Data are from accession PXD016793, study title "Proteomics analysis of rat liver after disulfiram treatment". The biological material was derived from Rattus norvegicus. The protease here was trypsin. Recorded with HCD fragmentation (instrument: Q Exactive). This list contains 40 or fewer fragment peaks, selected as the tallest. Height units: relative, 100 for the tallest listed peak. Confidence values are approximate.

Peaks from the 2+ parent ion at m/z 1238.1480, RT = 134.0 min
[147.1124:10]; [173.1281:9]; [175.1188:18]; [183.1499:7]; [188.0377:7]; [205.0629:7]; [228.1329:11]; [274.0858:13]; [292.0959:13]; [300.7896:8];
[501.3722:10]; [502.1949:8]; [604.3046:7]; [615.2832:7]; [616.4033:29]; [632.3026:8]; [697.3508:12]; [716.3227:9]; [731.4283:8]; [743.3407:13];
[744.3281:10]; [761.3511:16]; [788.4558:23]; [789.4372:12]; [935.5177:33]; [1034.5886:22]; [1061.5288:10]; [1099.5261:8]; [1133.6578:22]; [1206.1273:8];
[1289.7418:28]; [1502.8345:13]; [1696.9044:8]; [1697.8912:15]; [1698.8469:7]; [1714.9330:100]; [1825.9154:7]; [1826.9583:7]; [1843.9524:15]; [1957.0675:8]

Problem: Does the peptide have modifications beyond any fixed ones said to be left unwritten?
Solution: Yes, it is modified: oxidation on M2 and deamidation on N18.

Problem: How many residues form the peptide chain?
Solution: Its length is 23 residues.

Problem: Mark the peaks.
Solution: 147.1124 is y1; 501.3722 is y4; 616.4033 is y5; 731.4283 is y6; 788.4558 is y7; 935.5177 is y8; 1034.5886 is y9; 1133.6578 is y10; 1289.7418 is y12; 1502.8345 is y14; 1714.9330 is y16; 1843.9524 is y17; 1957.0675 is y18; 205.0629 is b2; 292.0959 is b3; 632.3026 is b6; 761.3511 is b7; 1696.9044 is y16-H2O; 1697.8912 is y16-NH3; 1826.9583 is y17-NH3; 274.0858 is b3-H2O; 502.1949 is b5-NH3; 615.2832 is b6-NH3; 697.3508 is b7-CH4SO; 743.3407 is b7-H2O; 744.3281 is b7-NH3; 1099.5261 is b21-H2O(2+); 228.1329 is internal LN

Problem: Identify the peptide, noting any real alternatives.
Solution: GM(ox)SLNLEPDNVGVVVFGN(deam)DKLIK
Probability: 0.99
Alternatives: nothing close

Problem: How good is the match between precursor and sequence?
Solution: A theoretical m/z of 1238.1436 puts the error at +3.5 ppm.

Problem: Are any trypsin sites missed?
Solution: 1 (after K20).

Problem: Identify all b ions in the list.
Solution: b2, b3, b6 and b7.